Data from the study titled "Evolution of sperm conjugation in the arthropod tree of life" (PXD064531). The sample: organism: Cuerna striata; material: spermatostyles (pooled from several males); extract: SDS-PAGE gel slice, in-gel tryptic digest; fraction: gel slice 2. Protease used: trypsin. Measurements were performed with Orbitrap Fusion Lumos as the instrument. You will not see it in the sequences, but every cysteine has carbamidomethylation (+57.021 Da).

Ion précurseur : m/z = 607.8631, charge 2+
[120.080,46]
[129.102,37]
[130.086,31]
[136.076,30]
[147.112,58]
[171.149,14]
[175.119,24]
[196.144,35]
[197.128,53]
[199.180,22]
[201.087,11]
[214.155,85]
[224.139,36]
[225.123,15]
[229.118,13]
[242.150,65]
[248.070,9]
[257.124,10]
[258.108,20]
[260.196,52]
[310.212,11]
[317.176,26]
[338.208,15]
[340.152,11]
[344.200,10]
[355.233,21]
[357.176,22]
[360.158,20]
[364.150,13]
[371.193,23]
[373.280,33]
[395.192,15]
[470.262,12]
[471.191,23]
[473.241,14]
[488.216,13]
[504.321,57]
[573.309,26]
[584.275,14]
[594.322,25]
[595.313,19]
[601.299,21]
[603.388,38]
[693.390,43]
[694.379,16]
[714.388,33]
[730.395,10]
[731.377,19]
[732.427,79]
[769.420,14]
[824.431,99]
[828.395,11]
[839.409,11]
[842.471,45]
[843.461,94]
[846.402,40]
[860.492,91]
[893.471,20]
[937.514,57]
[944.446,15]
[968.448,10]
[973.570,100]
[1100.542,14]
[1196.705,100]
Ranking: {"QLIQEVMLLK": "99%"}
Modified residues: none
Elemental formula: C55H99N13O15S
Error: +1.0 ppm
Explained intensity: 66%
Bond coverage: 8 of 9
Source protein: Uncharacterized protein (g.4972, A0A1B6FLB9)
Precursor neutral mass: 1213.712 Da
Order not fixed by the main ion series: Q1-L2
Peak assignments:
129.102 y(1)-18
130.086 y(1)-17
147.112 y(1)
214.155 a(2)
224.139 b(2)-18
225.123 b(2)-17
229.118 internal EV
242.150 b(2)
258.108 internal QE
260.196 y(2)
338.208 b(3)-17
344.200 internal VML
355.233 b(3)
357.176 internal QEV
360.158 internal EVM
371.193 internal IQE
373.280 y(3)
470.262 internal IQEV
473.241 internal EVML
488.216 internal QEVM
504.321 y(4)
594.322 b(5)-18
595.313 b(5)-17
603.388 y(5)
693.390 b(6)-18
694.379 b(6)-17
732.427 y(6)
824.431 b(7)-18
842.471 y(7)-18
843.461 y(7)-17
860.492 y(7)
937.514 b(8)-18
973.570 y(8)